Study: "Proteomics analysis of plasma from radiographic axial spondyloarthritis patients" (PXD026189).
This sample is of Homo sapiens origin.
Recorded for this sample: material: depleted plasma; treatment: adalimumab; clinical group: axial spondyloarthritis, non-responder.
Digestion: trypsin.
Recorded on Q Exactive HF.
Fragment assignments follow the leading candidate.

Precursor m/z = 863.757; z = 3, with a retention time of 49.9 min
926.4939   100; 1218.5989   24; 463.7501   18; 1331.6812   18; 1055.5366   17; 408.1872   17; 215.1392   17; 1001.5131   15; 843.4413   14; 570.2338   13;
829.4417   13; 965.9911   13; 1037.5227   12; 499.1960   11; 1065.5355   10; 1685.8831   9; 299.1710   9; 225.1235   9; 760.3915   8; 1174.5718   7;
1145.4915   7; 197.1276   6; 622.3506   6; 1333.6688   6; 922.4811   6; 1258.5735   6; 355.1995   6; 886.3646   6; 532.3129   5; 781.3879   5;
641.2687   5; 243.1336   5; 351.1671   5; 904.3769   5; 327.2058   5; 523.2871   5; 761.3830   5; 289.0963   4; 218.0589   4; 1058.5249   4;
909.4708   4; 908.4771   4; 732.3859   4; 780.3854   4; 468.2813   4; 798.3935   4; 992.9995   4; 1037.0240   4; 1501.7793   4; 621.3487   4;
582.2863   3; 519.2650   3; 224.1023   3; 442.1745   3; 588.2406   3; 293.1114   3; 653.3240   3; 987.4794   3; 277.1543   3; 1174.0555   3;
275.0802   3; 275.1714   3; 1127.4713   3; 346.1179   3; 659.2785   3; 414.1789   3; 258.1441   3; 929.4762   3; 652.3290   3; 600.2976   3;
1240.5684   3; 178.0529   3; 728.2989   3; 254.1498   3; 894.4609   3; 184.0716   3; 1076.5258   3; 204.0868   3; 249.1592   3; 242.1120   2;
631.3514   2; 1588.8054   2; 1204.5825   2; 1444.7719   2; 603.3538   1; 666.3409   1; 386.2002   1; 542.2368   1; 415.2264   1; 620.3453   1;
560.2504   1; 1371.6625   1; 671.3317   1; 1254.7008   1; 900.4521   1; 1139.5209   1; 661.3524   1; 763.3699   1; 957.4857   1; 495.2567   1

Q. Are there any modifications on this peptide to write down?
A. Yes, the following: carbamidomethylation on C4.

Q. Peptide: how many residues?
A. 25 residues long.

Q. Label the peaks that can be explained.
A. y2 275.17; y4 532.31; y5 661.35; y6 732.39; y7 829.44; y7^2+ 415.23; y8 926.49; y8^2+ 463.75; y9 1055.54; y10 1218.60; y11 1331.68; y11^2+ 666.34; y12 1444.77; y13 1501.78; y14 1588.81; y15 1685.88; y15^2+ 843.44; y17^2+ 922.48; y18^2+ 965.99; y19^2+ 1001.51; y20^2+ 1037.02; y21^2+ 1065.54; y23^2+ 1174.06; b2 243.13; b6 588.24; b7 659.28; b10 904.38; b13 1145.49; b14 1258.57; b15 1371.66; y2-17 258.14; y3-18 386.20; y8-18 908.48; y8-17 909.47; y9-18 1037.52; y9-18^2+ 519.27; y18-17^2+ 957.49; y19-17^2+ 993.00; b2-18 225.12; b4-18 442.17; b5-18 499.20; b6-18 570.23; b7-18 641.27; b8-18 728.30; b10-18 886.36; b13-18 1127.47; b14-18 1240.57; a2 215.14; a6 560.25; int(GC[Carbamidomethyl]) 218.06; int(PSG-18) 224.10; int(PSG) 242.11; int(LY-28) 249.16; int(GC[Carbamidomethyl]G) 275.08; int(LY) 277.15; int(C[Carbamidomethyl]GA) 289.10; int(YE) 293.11; int(GC[Carbamidomethyl]GA) 346.12; int(PSGI) 355.20; int(PSGIL) 468.28; int(PPAEK) 523.29; int(PPAEKE) 652.33

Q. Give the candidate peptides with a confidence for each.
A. ELGC[Carbamidomethyl]GAASGTPSGILYEPPAEKEQK
Reliability: 0.99

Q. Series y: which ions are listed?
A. y2, y4, y5, y6, y7, y8, y9, y10, y11, y12, y13, y14, y15, y17, y18, y19, y20, y21 and y23.

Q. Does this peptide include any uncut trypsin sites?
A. missed=1; after K22.

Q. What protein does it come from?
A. CD5 antigen-like (CD5L, O43866), residues 64 to 88.